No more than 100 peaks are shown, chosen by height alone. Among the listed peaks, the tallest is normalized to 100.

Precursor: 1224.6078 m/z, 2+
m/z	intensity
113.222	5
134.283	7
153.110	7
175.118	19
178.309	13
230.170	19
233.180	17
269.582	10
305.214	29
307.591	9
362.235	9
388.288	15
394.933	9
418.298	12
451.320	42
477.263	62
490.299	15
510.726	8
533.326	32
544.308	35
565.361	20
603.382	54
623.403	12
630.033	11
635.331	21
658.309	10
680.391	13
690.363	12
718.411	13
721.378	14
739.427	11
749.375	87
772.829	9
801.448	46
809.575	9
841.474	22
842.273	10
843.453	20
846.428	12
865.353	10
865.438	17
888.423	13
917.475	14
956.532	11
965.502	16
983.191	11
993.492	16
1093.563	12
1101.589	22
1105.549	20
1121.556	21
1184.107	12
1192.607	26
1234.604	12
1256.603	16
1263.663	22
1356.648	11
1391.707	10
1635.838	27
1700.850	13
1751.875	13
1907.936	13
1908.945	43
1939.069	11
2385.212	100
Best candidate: (tmtpro)-GDGTNPFQAYLDM(ox)DLTLTR
Confidence in the match: confident, 99%
Modified residues: a TMTpro tag on the N-terminus and oxidation on M13
Elemental formula: C100[13C]7H167N25[15N]2O36S
Calculated monoisotopic mass: 2447.1963 Da
Error: +1.9 ppm
Bonds covered: 13 of 18
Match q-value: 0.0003
From protein: Reticulon-2 (Rtn2, O70622)
Protein positions: 334-352
Neutral mass: 2447.201 Da
What each peak is:
175.12,y1
305.21,whole tag
362.24,b1
477.26,b2
490.30,y4
603.38,y5
635.33,b4
718.41,y6
721.38,a5
749.38,b5
801.45,y7-CH4SO
846.43,b6
865.44,y7
965.50,a7
993.49,b7
1093.56,y9
1121.56,b8
1192.61,prec-CH4SO++
1263.66,y11-CH4SO
1391.71,y12-CH4SO
1635.84,y14-CH4SO

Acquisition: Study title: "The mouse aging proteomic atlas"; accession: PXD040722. The sample under study is from Mus musculus. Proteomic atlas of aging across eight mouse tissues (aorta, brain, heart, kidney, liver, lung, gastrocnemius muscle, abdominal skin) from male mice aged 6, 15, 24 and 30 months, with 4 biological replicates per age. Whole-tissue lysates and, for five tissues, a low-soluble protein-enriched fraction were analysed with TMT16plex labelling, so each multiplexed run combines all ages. Experimental condition: strain: C57BL/6J; genotype: wild type; mixed in run: ages 6, 15, 24 and 30 months. Proteins were subjected to digestion with trypsin. Analysis was carried out on Orbitrap Fusion Lumos.